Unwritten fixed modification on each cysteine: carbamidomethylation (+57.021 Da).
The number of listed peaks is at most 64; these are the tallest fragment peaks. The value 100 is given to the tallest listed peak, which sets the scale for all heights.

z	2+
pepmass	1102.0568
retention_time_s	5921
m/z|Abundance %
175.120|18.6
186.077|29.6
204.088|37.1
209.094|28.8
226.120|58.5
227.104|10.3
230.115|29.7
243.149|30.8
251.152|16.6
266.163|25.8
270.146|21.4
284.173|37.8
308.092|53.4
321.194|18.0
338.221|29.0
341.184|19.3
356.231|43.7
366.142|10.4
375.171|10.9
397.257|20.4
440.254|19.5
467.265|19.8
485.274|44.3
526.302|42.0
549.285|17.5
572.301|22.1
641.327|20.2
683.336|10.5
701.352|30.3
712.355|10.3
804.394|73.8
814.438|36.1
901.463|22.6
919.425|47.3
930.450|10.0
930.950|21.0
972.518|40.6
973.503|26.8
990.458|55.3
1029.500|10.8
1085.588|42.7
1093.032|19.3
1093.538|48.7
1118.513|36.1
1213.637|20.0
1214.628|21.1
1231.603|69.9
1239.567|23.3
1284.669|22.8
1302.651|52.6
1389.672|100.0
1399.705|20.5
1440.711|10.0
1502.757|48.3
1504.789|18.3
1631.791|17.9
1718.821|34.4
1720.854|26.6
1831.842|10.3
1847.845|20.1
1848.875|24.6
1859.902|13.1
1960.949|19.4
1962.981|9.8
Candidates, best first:
* NKLESELSALQADYDELHK: 99%
Chemical formula: C95H151N25O35
Intensity explained: 70%
Bond coverage: 16 of 18
Measured neutral mass: 2202.099 Da
Order not fixed by the main ion series: N1-K2, H18-K19
What each peak is: 284.173 y2, 397.257 y3, 526.302 y4, 641.327 y5, 804.394 y6, 919.425 y7, 990.458 y8, 1118.513 y9, 1231.603 y10, 1302.651 y11, 1389.672 y12, 1502.757 y13, 1631.791 y14, 1718.821 y15, 1847.845 y16, 1960.949 y17, 243.149 b2, 356.231 b3, 485.274 b4, 572.301 b5, 701.352 b6, 814.438 b7, 901.463 b8, 972.518 b9, 1085.588 b10, 1213.637 b11, 1284.669 b12, 1399.705 b13, 266.163 y2-H2O, 226.120 b2-NH3, 338.221 b3-H2O, 467.265 b4-H2O, 683.336 b6-H2O, 1093.032 p-H2O 2+, 1093.538 p-NH3 2+, 251.152 int(LH)

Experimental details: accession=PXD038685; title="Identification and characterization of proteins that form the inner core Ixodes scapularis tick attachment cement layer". The study's record names Ixodes scapularis and Oryctolagus cuniculus. The study identifies proteins forming the inner core layer of Ixodes scapularis attachment cement, aiming to find targets whose disruption would prevent tick feeding. Cement was isolated by laser-capture microdissection from cryosections of rabbit skin biopsies at sites where adult female ticks had been attached for 6 h or 24 h, and proteins were identified by LC-MS/MS, with unfed tick mouthparts used for comparison. Experimental condition: extract: urea protein extract, trypsin digest. Peptides were produced with trypsin as the protease. Recorded on Q Exactive HF.